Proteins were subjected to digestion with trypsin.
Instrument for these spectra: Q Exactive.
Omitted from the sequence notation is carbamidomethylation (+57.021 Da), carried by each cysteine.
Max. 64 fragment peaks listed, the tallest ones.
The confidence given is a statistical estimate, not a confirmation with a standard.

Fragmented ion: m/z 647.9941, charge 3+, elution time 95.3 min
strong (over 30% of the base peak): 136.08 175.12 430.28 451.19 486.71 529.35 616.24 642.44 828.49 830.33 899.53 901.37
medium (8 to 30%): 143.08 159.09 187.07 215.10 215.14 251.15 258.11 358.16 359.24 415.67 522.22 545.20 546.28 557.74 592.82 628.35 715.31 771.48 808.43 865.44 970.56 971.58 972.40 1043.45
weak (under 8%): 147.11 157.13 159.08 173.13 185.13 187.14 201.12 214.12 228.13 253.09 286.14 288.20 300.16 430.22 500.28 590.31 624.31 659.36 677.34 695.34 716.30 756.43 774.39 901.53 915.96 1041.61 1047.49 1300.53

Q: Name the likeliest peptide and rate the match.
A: HDYEAVDAAAAGELVAALR
Confidence: 99%

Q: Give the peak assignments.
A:
ion	m/z
imm(Y)	136.08
internal AA	143.08
internal AL-28	157.13
internal DA-28	159.08
y1	175.12
internal AL	185.13
internal DA	187.07
internal AAA	214.12
internal VD	215.10
b2	253.09
internal DAA	258.11
internal AVD	286.14
y2	288.20
internal EAV	300.16
b6(2+)	358.16
y3	359.24
b7(2+)	415.67
y4	430.28
b8(2+)	451.19
b9(2+)	486.71
b10(2+)	522.22
y5	529.35
b4	545.20
b11(2+)	557.74
b5	616.24
y6	642.44
b6	715.31
y7	771.48
y8	828.49
b7	830.33
y9	899.53
b8	901.37
y10	970.56
b9	972.40
y11	1041.61
b10	1043.45
b13	1300.53

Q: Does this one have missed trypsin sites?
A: It has none.